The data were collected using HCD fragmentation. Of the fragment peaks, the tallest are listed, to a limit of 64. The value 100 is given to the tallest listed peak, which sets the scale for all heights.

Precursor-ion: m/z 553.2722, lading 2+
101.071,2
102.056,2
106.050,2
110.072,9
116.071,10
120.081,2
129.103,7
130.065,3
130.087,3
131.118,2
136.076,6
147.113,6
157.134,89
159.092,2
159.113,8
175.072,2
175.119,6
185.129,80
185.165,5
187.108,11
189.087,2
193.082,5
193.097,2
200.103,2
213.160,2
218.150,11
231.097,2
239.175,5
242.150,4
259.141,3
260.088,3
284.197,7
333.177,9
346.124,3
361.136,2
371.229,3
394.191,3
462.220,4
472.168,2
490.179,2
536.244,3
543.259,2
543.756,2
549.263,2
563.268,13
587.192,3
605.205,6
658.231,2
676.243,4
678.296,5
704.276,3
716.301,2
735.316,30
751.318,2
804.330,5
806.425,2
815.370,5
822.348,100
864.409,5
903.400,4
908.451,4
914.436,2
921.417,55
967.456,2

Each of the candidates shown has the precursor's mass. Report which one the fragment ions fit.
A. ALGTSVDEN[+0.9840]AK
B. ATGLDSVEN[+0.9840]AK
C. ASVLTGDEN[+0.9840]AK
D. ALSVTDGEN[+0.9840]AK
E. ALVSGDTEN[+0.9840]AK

Choose E, ALVSGDTEN[+0.9840]AK.

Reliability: confident, 99%
Peak annotations: imm E (102.06); y1-H2O (129.10); y1-NH3 (130.09); y1 (147.11); a2 (157.13); internal VS-CO (159.11); b2 (185.13); internal LV-CO (185.17); internal VS (187.11); internal LV (213.16); y2 (218.15); internal TE (231.10); internal SGD (260.09); b3 (284.20); y3 (333.18); internal DTE (346.12); internal SGDT (361.14); b4 (371.23); y4 (462.22); y5 (563.27); y6 (678.30); y7 (735.32); y8-H2O (804.33); y8 (822.35); y9-H2O (903.40); y9 (921.42)